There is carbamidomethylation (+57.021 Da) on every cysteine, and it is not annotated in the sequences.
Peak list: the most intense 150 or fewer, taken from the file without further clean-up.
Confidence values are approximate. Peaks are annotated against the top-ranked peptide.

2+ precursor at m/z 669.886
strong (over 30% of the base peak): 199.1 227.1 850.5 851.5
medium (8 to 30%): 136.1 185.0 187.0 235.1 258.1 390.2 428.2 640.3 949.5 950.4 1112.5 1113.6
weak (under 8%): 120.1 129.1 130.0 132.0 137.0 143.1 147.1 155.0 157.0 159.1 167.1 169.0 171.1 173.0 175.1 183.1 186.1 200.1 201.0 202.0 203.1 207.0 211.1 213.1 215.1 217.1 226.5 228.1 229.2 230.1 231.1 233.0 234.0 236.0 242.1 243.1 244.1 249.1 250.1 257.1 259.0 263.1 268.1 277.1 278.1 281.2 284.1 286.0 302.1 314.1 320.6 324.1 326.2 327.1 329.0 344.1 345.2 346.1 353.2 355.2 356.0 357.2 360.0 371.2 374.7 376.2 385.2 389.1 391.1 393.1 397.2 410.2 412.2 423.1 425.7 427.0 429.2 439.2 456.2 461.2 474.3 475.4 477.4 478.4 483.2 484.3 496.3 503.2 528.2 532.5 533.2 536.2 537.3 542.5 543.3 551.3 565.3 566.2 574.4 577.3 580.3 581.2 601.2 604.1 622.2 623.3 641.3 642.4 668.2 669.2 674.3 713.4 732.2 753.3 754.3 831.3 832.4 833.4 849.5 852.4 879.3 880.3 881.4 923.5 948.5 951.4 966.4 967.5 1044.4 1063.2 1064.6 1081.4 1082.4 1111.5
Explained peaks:
mz,ion
185.0,y1
428.2,y4
640.3,y6
320.6,y6++
753.3,y7
850.5,y8
425.7,y8++
949.5,y9
1112.5,y10
227.1,b2
390.2,b3
268.1,y2-H2O
622.2,y6-H2O
832.4,y8-H2O
199.1,a2
461.2,a4
136.1,Imm-Y
391.1,b3 isotope
429.2,y4 isotope
641.3,y6 isotope
833.4,y8-H2O isotope
851.5,y8 isotope
1113.6,y10 isotope
Potential peptides:
  IIYVPLPDAATR[Label:13C(6)15N(4)] (0.99)
Formula: C56[13C]6H101N11[15N]4O17; Calculated mass: 1337.7583 Da; Protein match: ATPase family gene 2 protein homolog A (AFG2A, Q8NB90); Protein's organism: Homo sapiens; Neutral mass: 1337.757 Da

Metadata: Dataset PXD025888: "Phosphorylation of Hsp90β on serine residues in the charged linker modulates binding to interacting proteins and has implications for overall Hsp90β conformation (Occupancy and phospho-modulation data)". Sample source (organism): Homo sapiens. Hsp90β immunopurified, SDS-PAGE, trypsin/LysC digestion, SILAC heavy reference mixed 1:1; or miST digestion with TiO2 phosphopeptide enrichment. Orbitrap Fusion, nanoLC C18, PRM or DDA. Acquisition instrument: Orbitrap Fusion. The fragment scans are low resolution (about ±0.5 m/z).